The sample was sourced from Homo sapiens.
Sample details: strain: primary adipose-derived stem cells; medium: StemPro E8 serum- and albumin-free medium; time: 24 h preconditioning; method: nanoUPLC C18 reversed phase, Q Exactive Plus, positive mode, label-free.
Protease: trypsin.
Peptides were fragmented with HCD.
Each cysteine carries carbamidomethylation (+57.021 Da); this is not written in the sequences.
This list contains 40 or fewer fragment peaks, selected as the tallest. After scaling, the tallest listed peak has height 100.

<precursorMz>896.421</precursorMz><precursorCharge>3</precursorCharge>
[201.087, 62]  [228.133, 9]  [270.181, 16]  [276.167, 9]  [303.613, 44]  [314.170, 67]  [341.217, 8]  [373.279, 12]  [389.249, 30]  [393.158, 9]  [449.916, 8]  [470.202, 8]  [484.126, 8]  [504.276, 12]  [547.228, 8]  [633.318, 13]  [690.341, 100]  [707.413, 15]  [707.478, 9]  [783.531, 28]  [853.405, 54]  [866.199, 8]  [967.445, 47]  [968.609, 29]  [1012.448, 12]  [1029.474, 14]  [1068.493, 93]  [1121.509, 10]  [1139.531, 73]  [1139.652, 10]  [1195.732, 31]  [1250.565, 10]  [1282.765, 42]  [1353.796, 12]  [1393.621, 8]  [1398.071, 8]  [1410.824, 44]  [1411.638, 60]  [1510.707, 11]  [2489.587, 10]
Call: AEILGNWNMFVGSQATNYGEDLTR isolated at M+1
Posterior probability: 90%
PTMs: none
Theoretical neutral mass: 2685.2493 Da
Explained intensity: 66%
Ion assignments: 276.167 is y2 +TR, 389.249 is y3 +L, 504.276 is y4 +D, 633.318 is y5 +E, 690.341 is y6 +G, 853.405 is y7 +Y, 967.445 is y8 +N, 1068.493 is y9 +T, 1139.531 is y10 +A, 1411.638 is y13 +GSQ, 1510.707 is y14 +V, 201.087 is b2 +AE, 314.170 is b3 +I, 1029.474 is b9, 1121.509 is y10-H2O, 1250.565 is y11-NH3, 1393.621 is y13-H2O, 1012.448 is b9-NH3, 393.158 is int. NMF